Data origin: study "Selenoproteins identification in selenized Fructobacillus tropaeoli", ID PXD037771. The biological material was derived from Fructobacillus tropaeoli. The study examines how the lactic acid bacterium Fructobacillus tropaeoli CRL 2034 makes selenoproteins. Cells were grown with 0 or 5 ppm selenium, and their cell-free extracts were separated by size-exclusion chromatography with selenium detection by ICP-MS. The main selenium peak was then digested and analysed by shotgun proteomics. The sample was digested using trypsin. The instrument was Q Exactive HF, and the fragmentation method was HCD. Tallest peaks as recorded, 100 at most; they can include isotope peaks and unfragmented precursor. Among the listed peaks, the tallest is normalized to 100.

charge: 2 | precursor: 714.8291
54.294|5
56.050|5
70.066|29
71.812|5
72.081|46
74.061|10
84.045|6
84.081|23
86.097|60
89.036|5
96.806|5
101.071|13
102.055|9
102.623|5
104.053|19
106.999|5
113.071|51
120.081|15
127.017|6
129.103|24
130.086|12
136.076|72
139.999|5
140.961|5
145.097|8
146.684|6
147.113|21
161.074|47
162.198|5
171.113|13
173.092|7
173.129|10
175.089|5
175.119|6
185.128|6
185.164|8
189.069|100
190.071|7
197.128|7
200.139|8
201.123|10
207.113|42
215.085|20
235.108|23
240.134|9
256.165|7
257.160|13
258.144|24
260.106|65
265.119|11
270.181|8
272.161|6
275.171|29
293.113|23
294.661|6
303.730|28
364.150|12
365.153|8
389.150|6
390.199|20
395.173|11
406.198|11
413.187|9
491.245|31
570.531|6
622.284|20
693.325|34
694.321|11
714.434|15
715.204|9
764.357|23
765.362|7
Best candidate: GMAYELAAMTDQK
Est. probability: 0.99
Mods: none; Molecular formula: C60H97N15O21S2; Theoretical neutral mass: 1427.6425 Da; Precursor mass error: +0.8 ppm; Share of listed intensity explained: 65%; Bond coverage: 9 of 12; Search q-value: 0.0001; Protein match: Phenylalanine--tRNA ligase beta subunit (pheT, A0A3F3H4E8); Species: Fructobacillus tropaeoli; Neutral mass: 1427.644 Da; Order not fixed by the main ion series: G1-M2, Y4-L6
Fragment annotation: 74.061 [Imm-T], 84.045 [Imm-E-18], 84.081 [Imm-K-17], 86.097 [Imm-L/I], 101.071 [Imm-Q], 102.055 [Imm-E], 104.053 [Imm-M], 129.103 [y1-18], 130.086 [y1-17], 136.076 [Imm-Y], 147.113 [y1], 161.074 [a2], 185.128 [internal LA], 189.069 [b2], 190.071 [b2 M+1], 207.113 [internal AY-28], 235.108 [internal AY], 256.165 [internal LAA], 257.160 [y2-18], 258.144 [y2-17], 260.106 [b3], 265.119 [internal YE-28], 275.171 [y2], 293.113 [internal YE], 364.150 [internal AYE], 390.199 [y3], 406.198 [internal YEL], 491.245 [y4], 622.284 [y5], 693.325 [y6], 764.357 [y7], 765.362 [y7 M+1]